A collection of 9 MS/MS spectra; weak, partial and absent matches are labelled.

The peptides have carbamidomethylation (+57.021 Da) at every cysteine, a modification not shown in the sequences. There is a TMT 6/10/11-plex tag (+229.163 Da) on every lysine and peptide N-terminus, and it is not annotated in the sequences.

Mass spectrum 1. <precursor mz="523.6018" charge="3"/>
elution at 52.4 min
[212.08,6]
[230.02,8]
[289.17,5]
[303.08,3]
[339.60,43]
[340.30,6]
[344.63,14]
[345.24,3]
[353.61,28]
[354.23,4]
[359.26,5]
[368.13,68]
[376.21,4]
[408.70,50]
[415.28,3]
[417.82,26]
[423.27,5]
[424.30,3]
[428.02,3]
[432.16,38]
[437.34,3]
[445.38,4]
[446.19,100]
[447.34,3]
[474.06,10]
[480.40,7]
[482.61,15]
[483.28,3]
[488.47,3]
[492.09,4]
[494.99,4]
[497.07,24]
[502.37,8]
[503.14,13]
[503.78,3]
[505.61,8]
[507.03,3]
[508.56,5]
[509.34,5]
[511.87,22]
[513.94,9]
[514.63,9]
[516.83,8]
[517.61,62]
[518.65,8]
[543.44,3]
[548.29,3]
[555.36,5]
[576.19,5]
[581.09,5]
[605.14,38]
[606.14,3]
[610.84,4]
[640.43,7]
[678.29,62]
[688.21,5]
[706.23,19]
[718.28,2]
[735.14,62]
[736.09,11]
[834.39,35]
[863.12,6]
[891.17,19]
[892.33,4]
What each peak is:
y4	581.09
y5	678.29
y5++	339.60
y6	735.14
y6++	368.13
y7	863.12
y7++	432.16
y8++	482.61
b2	492.09
b3	605.14
b4	706.23
b4++	353.61
b5	834.39
b6	891.17
b6++	446.19
b4-H2O	688.21
b5-H2O++	408.70
b5++ or y3	417.82
b2-H2O or y8-NH3++	474.06
precursor-H2O+++	517.61
b3 13C	606.14
y6 13C	736.09
b6 13C	892.33
Assignment: N[+0.9840]FITQGPYENR
Estimated confidence: 98%
Mods: deamidation on N1

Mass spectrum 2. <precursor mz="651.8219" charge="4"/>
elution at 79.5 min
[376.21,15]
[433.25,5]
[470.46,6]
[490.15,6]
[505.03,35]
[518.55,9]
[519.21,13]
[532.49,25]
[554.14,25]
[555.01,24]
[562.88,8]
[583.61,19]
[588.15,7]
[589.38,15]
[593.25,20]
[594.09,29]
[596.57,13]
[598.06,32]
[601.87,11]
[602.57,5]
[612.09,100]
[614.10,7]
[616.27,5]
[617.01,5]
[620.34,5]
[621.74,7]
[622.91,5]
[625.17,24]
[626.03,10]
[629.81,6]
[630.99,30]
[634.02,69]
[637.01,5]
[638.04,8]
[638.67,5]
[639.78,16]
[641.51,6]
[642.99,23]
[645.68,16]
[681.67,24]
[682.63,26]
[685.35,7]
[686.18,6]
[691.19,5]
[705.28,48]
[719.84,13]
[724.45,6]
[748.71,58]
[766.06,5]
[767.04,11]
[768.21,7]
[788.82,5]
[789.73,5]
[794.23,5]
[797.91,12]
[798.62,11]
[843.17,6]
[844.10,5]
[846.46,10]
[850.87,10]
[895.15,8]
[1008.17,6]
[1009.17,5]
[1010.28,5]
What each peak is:
y1	376.21
y2	433.25
y9++	612.09
y10++	705.28
y11++	748.71
y12++	797.91
y12+++	532.49
b6++	505.03
b8++	598.06
b10++	719.84
Assignment: WYQMGIVSWGEGCDRDGK at M+2
Estimated confidence: 99%
Mods: only the fixed ones
From protein: Prothrombin (F2, P00735)

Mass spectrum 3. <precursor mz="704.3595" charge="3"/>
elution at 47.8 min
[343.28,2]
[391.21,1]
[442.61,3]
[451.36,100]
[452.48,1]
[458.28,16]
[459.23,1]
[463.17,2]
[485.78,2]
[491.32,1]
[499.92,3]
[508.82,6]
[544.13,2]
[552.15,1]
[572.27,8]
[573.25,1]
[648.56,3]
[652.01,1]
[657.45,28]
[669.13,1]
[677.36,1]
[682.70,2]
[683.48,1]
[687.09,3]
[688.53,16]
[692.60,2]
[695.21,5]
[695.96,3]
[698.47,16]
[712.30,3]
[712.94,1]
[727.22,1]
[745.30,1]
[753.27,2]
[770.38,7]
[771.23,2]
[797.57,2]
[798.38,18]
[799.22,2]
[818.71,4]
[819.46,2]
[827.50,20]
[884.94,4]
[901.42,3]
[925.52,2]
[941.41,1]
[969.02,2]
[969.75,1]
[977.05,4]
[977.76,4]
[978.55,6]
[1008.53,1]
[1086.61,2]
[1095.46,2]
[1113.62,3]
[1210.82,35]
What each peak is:
y8	901.42
y8++	451.36
y9++	508.82
y12++	657.45
y15++	827.50
y16++	884.94
b2	458.28
b3	572.27
b5	798.38
b11++	712.30
b15++	925.52
y9-H2O++	499.92
precursor-H2O+++	698.47
b2 13C	459.23
b3 13C	573.25
b5 13C	799.22
Assignment: LDNPEPISN[+0.9840]GRPQSNSR
Estimated confidence: 99%
Mods: deamidation on N9
From protein: Presenilin-1 (Psen1, P49769)

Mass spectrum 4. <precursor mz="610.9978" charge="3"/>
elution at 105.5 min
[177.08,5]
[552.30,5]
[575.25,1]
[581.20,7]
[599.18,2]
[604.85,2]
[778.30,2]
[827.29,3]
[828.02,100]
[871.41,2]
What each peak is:
y2	177.08
b12++	778.30
b13++	828.02
b14++	871.41
Assignment: LTTPTYGDLNHLVSA
Estimated confidence: 60%

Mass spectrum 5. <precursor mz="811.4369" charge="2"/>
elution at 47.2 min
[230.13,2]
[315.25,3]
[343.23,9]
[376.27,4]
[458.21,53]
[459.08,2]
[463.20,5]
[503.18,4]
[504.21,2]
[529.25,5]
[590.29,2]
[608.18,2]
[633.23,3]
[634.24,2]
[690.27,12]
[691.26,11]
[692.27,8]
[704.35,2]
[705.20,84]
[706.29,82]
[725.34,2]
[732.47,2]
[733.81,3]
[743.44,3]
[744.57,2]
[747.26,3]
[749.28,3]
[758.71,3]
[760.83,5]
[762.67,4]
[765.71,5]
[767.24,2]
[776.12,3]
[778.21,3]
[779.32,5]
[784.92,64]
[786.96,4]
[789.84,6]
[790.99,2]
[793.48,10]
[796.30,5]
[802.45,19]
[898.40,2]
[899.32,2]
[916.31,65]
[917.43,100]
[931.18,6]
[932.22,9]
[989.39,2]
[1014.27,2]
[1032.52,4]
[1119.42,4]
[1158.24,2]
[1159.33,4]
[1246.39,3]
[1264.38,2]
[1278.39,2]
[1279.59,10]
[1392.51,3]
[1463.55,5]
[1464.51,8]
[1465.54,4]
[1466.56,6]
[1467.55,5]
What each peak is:
y1	376.27
y2	463.20
y4	633.23
y5	690.27
y7	916.31
b1	343.23
b2	503.18
b3	590.29
b4	705.20
b6	931.18
y7-H2O	898.40
a1	315.25
y4 13C	634.24
Assignment: LCSDPEGGLSK at M+1
Estimated confidence: 99%
Mods: only the fixed ones
From protein: Zinc finger ZZ-type and EF-hand domain-containing protein 1 (Zzef1, Q5SSH7)

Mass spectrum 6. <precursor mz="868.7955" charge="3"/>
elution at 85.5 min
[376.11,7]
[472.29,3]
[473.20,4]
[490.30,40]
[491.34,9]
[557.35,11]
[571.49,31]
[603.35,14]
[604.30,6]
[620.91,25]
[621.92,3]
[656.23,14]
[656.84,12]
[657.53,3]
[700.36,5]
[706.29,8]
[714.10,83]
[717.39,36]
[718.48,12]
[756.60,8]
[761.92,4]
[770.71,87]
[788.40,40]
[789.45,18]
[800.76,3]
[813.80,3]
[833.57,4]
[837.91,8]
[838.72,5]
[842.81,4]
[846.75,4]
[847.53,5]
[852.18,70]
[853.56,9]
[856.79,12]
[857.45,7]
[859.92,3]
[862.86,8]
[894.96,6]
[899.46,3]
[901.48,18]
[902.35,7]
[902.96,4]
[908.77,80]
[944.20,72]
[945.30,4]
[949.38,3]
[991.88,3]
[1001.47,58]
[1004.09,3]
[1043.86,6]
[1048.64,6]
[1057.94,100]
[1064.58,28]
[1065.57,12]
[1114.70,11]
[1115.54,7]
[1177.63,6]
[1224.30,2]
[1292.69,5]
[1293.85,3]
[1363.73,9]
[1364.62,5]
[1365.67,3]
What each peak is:
y1	376.11
y2	490.30
y3	603.35
y4	717.39
y5	788.40
y6	901.48
y7	1064.58
y8	1177.63
y9	1292.69
y10	1363.73
y14++	857.45
y16++	949.38
b5	706.29
b10++	571.49
b11++	620.91
b12++	656.23
b13++	714.10
b14++	770.71
b15++	852.18
b16++	908.77
b17++	944.20
b18++	1001.47
b19++	1057.94
b20++	1114.70
y2-H2O	472.29
y2-NH3	473.20
y4-NH3	700.36
b15-H2O++	842.81
b16-H2O++	899.46
y2 13C	491.34
y3 13C	604.30
y4 13C	718.48
y5 13C	789.45
y6 13C	902.35
y7 13C	1065.57
y9 13C	1293.85
y10 13C	1364.62
Assignment: TGASCPSGGHVADIYLANINK at M+1
Estimated confidence: 99%
Mods: only the fixed ones
From protein: SLIT-ROBO Rho GTPase-activating protein 2 (Srgap2, Q91Z67)

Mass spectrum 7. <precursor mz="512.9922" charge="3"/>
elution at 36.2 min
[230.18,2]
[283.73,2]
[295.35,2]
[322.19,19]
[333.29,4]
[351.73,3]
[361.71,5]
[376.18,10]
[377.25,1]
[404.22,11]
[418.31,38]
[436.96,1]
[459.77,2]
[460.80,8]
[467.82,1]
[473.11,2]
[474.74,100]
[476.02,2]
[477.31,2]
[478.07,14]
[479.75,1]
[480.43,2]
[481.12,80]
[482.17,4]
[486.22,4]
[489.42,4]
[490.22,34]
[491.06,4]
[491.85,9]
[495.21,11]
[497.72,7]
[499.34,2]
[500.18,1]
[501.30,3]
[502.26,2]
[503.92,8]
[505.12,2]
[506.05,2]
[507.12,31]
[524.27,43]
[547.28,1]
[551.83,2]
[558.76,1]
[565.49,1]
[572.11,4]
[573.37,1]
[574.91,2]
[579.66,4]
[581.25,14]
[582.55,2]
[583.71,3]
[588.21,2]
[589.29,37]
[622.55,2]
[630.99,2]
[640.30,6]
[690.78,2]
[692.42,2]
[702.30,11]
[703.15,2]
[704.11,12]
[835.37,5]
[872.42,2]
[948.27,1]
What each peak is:
y1	376.18
y2	490.22
y3	589.29
y4	702.30
y4++	351.73
y7++	486.22
b2	495.21
b4++	333.29
b5++	361.71
b6	835.37
b6++	418.31
b7++	474.74
b8++	524.27
b9++	581.25
b2-NH3 or y7-NH3++	478.07
precursor-H2O+++	507.12
y1 13C	377.25
y2 13C	491.06
y4 13C	703.15
Assignment: QHAVGIIVNK
Estimated confidence: 99%
Mods: only the fixed ones
From protein: Large ribosomal subunit protein eL21 (Rpl21, O09167)

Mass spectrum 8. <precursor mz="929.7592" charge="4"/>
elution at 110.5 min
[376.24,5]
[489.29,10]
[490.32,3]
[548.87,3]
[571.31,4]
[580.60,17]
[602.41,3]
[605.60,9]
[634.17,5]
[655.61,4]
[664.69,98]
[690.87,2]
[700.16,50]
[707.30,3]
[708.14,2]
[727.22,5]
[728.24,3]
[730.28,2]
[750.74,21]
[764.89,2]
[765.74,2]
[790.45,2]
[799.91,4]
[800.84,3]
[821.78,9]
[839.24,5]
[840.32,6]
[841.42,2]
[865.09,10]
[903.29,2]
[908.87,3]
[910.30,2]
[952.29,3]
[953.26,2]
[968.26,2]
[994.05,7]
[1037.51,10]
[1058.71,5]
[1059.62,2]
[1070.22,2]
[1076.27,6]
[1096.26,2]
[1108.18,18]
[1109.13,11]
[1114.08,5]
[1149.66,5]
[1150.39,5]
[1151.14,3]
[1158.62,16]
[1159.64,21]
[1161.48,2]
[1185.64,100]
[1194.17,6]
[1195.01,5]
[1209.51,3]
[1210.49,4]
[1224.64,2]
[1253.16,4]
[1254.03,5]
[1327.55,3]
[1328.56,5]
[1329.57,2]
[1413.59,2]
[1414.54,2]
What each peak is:
y1	376.24
y2	489.29
y3	602.41
y8	1159.64
y8++	580.60
y10++	664.69
y11++	700.16
y12++	750.74
y13++	799.91
y17++	1037.51
y21++	1253.16
b3	571.31
b9++	605.60
b14++	865.09
b17++	1058.71
b18++	1108.18
b19++	1158.62
b20++	1194.17
b19-H2O++	1149.66
y2 13C	490.32
Assignment: ELVGVLQQLGFDISEEEVTAPAPATCQILK at M+2
Estimated confidence: 99%
Mods: only the fixed ones
From protein: Phospholysine phosphohistidine inorganic pyrophosphate phosphatase (Lhpp, Q9D7I5)

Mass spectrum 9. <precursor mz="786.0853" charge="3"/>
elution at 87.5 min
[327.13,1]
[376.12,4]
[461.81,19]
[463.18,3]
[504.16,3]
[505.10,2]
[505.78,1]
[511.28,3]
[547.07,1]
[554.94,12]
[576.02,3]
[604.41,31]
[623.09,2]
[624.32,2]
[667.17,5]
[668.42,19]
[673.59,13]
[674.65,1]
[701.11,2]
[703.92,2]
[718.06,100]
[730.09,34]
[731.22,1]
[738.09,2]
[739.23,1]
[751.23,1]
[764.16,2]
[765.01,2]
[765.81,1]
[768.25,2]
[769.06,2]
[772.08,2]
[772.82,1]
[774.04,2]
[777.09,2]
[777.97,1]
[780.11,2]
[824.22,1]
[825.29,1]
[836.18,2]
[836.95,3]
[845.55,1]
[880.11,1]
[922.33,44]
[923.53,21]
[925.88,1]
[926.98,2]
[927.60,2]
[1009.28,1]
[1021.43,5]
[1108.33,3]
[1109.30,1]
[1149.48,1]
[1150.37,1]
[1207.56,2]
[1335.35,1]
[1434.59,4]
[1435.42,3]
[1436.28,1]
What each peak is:
y1	376.12
y2	504.16
y3	667.17
y6	922.33
y6++	461.81
y7	1021.43
y7++	511.28
y8	1149.48
b8	1108.33
b8++	554.94
b9	1207.56
b9++	604.41
b10++	668.42
b11	1434.59
b11++	718.06
b15++	926.98
b14-H2O++	836.18
b8 13C	1109.30
b11 13C	1435.42
Assignment: N[+0.9840]ASTFEEVVQVPSAYQK
Estimated confidence: 90%
Mods: deamidation on N1
From protein: Src substrate cortactin (Cttn, Q60598)

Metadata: The biological source of the sample is Mus musculus. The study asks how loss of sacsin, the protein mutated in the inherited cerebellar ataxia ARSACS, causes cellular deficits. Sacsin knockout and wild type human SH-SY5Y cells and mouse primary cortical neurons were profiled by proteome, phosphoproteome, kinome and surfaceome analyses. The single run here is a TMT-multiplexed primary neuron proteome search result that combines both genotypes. Protease for the digest: trypsin. Fragmentation mode: CID. Fragment tolerance: 0.5 m/z.